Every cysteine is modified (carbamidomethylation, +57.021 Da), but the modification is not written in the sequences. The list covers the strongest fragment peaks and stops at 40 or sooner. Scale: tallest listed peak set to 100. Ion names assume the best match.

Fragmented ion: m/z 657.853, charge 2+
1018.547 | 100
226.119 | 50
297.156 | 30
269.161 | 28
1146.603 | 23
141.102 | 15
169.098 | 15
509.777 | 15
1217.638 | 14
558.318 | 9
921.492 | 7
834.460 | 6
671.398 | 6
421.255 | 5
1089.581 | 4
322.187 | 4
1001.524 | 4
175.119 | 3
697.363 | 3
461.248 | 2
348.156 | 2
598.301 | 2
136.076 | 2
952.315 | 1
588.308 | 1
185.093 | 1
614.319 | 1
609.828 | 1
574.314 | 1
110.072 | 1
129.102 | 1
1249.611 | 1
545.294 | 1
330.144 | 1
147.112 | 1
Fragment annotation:
| m/z | ion |
|---|---|
| 175.12 | y1 +R |
| 322.19 | y2 +F |
| 421.26 | y3 +V |
| 558.32 | y4 +H |
| 671.40 | y5 +I |
| 834.46 | y6 +Y |
| 921.49 | y7 +S |
| 461.25 | y7++ |
| 1018.55 | y8 +P |
| 509.78 | y8++ |
| 1089.58 | y9 +A |
| 545.29 | y9++ |
| 1146.60 | y10 +G |
| 1217.64 | y11 +A |
| 169.10 | b2 +PA |
| 226.12 | b3 +G |
| 297.16 | b4 +A |
| 1001.52 | y8-NH3 |
| 141.10 | a2 |
| 269.16 | a4 |
| 185.09 | internal-PS |
| 330.14 | internal-PSY-H2O |
| 348.16 | internal-PSY |
| 598.30 | internal-PSYIH |
| 697.36 | internal-PSYIHV |
| 110.07 | immonium H |
| 136.08 | immonium Y |
Proposed peptide: PAGAPSYIHVFR
Match probability: 0.99
Modifications: none; Elemental formula: C62H91N17O15; Monoisotopic mass: 1313.6881 Da; Share of listed intensity explained: 97%; Species: Homo sapiens; Precursor neutral mass: 1313.691 Da; Order not shown by the fragments: none

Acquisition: Sample source (organism): Homo sapiens. Fragmentation = HCD.